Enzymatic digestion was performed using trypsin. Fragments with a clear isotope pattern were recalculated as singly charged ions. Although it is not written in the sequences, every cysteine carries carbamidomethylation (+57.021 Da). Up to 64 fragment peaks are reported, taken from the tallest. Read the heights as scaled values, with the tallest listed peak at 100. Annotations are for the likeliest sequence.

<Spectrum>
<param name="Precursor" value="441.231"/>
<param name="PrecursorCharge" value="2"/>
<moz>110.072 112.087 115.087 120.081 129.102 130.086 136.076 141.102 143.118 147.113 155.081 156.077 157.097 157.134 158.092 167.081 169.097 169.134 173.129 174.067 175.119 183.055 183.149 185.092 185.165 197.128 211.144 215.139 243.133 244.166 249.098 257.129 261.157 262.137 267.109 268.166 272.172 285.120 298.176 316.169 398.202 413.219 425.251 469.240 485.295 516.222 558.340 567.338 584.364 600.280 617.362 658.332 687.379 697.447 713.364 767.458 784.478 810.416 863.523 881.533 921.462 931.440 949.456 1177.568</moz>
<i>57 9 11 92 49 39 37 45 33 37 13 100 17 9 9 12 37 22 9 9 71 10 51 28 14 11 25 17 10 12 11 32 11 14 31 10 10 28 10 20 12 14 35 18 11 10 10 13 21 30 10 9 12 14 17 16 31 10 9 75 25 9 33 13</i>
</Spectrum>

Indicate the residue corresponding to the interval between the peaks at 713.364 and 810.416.
Peak-to-peak difference 97.052; matches proline (P), residue mass 97.053.

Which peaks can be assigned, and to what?
Imm-H 110.072 | a(2) 141.102 | y(1) 156.077 | b(2) 169.097 | y(2)-H2O 267.109 | y(2) 285.120 | LMA internal 316.169 | y(3) 398.202 | b(4) 413.219 | y(4) 469.240 | y(5) 600.280 | y(6) 713.364 | y(7) 810.416

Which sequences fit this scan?
APLMALEH
Confidence in the match: 99%

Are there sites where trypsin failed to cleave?
None were missed.

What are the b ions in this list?
b2 and b4.